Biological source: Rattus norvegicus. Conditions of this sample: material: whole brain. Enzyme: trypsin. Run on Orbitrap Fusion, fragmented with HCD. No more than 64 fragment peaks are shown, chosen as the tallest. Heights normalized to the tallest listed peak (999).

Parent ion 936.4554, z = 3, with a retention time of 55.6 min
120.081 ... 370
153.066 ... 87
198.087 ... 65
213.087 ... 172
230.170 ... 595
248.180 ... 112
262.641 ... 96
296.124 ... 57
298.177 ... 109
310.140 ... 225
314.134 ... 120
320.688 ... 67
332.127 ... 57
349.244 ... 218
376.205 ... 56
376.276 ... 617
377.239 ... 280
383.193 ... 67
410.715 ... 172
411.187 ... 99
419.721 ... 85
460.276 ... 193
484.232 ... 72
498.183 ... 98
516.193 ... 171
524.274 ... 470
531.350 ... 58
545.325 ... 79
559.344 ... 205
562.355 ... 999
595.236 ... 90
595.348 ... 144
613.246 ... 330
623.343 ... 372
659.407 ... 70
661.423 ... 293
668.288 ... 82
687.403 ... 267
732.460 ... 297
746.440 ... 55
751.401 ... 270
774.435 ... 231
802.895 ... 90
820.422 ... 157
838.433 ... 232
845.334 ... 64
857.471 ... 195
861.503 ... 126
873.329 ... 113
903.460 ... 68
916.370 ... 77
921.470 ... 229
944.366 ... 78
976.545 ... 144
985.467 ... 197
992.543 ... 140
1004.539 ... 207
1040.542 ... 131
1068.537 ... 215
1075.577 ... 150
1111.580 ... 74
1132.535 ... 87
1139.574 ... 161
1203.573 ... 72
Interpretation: [TMT6plex]-FM[Oxidation]VQSM[Oxidation]FAPPDTSDMEAVWK[TMT6plex]
Confidence: 99%
Close rivals: none close
Modifications: a TMT 6/10/11-plex tag on the N-terminus, oxidation on M2, oxidation on M6 and a TMT 6/10/11-plex tag on K20
Theoretical neutral mass: 2806.3422 Da
Error: +0.8 ppm
Share of listed intensity explained: 76%
Backbone bonds with an ion: 14 of 19
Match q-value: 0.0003
From protein: Vesicle-associated membrane protein-associated protein B (Vapb, Q9Z269)
Measured neutral mass: 2806.344 Da
Residues the ladder does not order: P9-D14
Assignments: 120.08 (immonium F), 213.09 (int(PD)), 230.17 (cleaved tag), 296.12 (int(PDT-H2O)), 310.14 (int(PPD)), 314.13 (int(PDT)), 332.13 (int(MEA)), 349.24 (a(1)), 376.28 (y(1)), 377.24 (b(1)), 411.19 (int(PPDT)), 460.28 (b(2)-CH4SO), 516.19 (int(PDTSD)), 524.27 (b(2)), 545.33 (y(2)-NH3), 559.34 (b(3)-CH4SO), 562.36 (y(2)), 595.35 (a(3)), 613.25 (int(PPDTSD)), 623.34 (b(3)), 661.42 (y(3)), 687.40 (b(4)-CH4SO), 732.46 (y(4)), 751.40 (b(4)), 774.44 (b(5)-CH4SO), 802.90 (y(12)++), 820.42 (b(5)-H2O), 838.43 (b(5)), 861.50 (y(5)), 921.47 (b(6)-CH4SO), 985.47 (b(6)), 992.54 (y(6)), 1068.54 (b(7)-CH4SO), 1132.54 (b(7)), 1139.57 (b(8)-CH4SO), 1203.57 (b(8))